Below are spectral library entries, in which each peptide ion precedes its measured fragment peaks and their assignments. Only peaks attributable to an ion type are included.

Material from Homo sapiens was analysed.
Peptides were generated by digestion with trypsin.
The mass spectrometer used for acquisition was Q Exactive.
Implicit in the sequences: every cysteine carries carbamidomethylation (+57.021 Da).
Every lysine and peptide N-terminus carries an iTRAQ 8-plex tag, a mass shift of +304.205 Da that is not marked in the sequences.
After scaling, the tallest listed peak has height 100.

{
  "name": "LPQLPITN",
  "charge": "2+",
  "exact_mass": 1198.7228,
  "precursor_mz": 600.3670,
  "peakList": {"133.061": [28, "y1"],"217.082": [18, "y2-NH3"],"234.108": [32, "y2"],"305.209": [17, "tag ion"],"312.191": [12, "internal PIT"],"339.203": [13, "internal PQL"],"390.298": [12, "a1"],"418.293": [100, "b1"],"444.245": [13, "y4"],"643.403": [30, "b3"],"728.492": [7, "a4"],"756.487": [18, "b4"]}
}
Chance of being right: 98%

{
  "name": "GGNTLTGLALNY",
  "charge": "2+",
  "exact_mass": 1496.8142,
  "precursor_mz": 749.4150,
  "peakList": {"136.076": [58, "imm. Y"],"182.081": [23, "y1"],"279.098": [25, "y2-NH3"],"296.124": [21, "y2"],"305.211": [25, "tag ion"],"634.348": [45, "b4"],"747.429": [27, "b5"],"905.497": [100, "b7"],"1018.585": [29, "b8"],"1089.622": [27, "b9"]}
}
Chance of being right: 99%